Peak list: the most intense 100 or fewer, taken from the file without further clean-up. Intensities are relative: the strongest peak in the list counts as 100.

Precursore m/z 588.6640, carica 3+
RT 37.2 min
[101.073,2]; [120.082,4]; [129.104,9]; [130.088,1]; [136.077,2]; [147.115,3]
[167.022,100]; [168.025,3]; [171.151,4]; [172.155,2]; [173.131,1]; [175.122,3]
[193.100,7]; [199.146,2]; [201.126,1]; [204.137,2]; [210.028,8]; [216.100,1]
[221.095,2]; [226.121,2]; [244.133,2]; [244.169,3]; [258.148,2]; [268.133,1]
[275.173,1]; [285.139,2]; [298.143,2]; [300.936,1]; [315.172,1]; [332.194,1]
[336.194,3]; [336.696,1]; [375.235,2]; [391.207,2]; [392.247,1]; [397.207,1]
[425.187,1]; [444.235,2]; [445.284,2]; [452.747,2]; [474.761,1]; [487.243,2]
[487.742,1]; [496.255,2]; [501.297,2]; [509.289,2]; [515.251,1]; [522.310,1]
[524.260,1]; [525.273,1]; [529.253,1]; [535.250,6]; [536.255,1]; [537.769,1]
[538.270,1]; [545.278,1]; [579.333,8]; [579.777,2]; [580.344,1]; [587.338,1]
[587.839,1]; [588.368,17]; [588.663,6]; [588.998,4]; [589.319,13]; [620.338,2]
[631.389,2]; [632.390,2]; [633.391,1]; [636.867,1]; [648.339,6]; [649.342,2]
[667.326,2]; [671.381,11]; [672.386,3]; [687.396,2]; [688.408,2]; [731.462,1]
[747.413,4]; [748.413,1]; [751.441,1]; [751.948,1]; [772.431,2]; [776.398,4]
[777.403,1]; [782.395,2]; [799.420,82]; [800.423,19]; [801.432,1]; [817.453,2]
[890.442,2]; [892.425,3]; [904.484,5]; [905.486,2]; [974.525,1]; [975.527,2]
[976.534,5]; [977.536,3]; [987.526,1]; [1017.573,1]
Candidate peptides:
  FDKTVGVISEDKIQGK: 0.99
Precursor error: +13.4 ppm
Observed mass: 1762.970 Da
What each peak is: Q immonium (101.073); F immonium (120.082); y1-H2O (129.104); y1-NH3 (130.088); y1 (147.115); y2 (204.137); internal TVG (258.148); y3-NH3 (315.172); y3 (332.194); y6-NH3++ (336.194); y6-NH3++ isotope (336.696); b3 (391.207); y8-NH3++ (444.235); y4 (445.284); y8++ (452.747); y14+++ (501.297); y9++ (509.289); precursor+++ (588.663); precursor+++ isotope (588.998); y12++ (636.867); b6 (648.339); b6 isotope (649.342); y6-NH3 (671.381); y6-NH3 isotope (672.386); y13++ (687.396); b7 (747.413); b7 isotope (748.413); y14++ (751.441); y14++ isotope (751.948); y7 (817.453); y8 (904.484); y8 isotope (905.486); y9 (1017.573)

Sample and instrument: Sample conditions: material: bacterial cells; medium: meat simulation medium; time: exponential growth phase. The proteins underwent trypsin digestion. Instrument = Q Exactive HF-X; fragmentation = HCD.